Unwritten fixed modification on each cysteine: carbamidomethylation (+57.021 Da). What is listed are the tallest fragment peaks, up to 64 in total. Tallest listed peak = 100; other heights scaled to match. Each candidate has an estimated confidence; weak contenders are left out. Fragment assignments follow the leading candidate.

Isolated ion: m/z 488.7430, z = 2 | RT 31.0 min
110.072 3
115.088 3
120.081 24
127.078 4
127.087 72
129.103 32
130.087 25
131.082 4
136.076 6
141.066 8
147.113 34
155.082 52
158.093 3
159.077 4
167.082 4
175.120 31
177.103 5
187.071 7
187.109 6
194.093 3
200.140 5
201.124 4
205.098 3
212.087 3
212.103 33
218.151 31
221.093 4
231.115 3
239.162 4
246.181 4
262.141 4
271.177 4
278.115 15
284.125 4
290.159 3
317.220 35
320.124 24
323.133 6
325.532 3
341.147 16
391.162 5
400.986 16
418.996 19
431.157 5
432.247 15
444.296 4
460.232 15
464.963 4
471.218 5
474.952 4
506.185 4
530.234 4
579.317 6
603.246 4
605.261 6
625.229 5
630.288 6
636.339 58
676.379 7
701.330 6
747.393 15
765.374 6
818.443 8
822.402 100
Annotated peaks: y1 +K = 147.113; y2 +A = 218.151; y3 +V = 317.220; y4 +D = 432.247; y5 +F = 579.317; y5^2 = 290.159; y6 +G = 636.339; y7 +E = 765.374; y8 +G = 822.402; y9^2 +P = 460.232; b2 +GP = 155.082; b3 +G = 212.103; b4 +E = 341.147; y1-H2O = 129.103; y1-NH3 = 130.087; y2-H2O = 200.140; y2-NH3 = 201.124; b3-H2O = 194.093; b4-H2O = 323.133; a2 = 127.087; GE-CO internal = 159.077; GF-CO internal = 177.103; GE internal = 187.071; GF internal = 205.098; PGE internal = 284.125; GFD internal = 320.124; GEGF internal = 391.162; PGEGFD internal = 603.246; immonium F = 120.081
Possible identities:
1. GPGEGFDVAK (99%)
Mods: none
Calculated monoisotopic mass: 975.4662 Da
From protein: Developmentally-regulated GTP-binding protein 1 (DRG1, Q9Y295)
Protein positions: 52-61
Species: Homo sapiens
Stretches of unproven order: none

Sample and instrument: The sample was obtained from Homo sapiens. Frag. method: HCD.